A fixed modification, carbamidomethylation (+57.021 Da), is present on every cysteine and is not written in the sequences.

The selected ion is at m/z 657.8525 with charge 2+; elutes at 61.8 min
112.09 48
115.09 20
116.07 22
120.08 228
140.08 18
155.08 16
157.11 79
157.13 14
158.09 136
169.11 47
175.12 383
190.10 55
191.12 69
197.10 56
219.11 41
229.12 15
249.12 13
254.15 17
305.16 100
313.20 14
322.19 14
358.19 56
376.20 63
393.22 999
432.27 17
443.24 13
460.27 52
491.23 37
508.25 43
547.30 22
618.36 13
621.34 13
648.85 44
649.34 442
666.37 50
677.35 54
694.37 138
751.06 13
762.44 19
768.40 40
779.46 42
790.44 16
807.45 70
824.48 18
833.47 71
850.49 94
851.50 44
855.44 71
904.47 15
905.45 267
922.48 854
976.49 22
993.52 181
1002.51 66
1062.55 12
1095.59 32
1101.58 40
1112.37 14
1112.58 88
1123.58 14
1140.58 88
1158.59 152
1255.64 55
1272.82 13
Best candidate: RGVFSFLDAFR 99%
Modifications: none; Precursor mass error: +1.8 ppm; Explained intensity: 87%; Cleavages seen: 10 of 10; Source protein: Amyloid-beta A4 precursor protein-binding family B member 3 (APBB3, O95704); Taxon: Homo sapiens; Measured neutral mass: 1313.690 Da
Identified fragments: y3 (393.22); b8 (922.48); precursor-NH3^2+ (649.34); y1 (175.12); b8-NH3 (905.45); imm F (120.08); b9 (993.52); y10 (1158.59); b6 (694.37); y1-NH3 (158.09); y2-NH3 (305.16); b10 (1140.58); y1-H2O (157.11); y7 (855.44); b7 (807.45); int AF-CO (191.12); y8 (1002.51); y3-NH3 (376.20); b2-NH3 (197.10); b6-NH3 (677.35); b4 (460.27); a6 (666.37); imm R-NH3 (112.09); precursor-H2O^2+ (648.85); y4 (508.25); a7 (779.46); int AF (219.11); y9 (1101.58); y6 (768.40); y4-NH3 (491.23); b9-NH3 (976.49); b5 (547.30); a4 (432.27); b7-NH3 (790.44); b8-H2O (904.47); int LD (229.12); y2 (322.19); b3 (313.20); y5 (621.34); b4-NH3 (443.24)

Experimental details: In terms of species, the sample is from Homo sapiens. Protease: trypsin. The fragments were produced by HCD.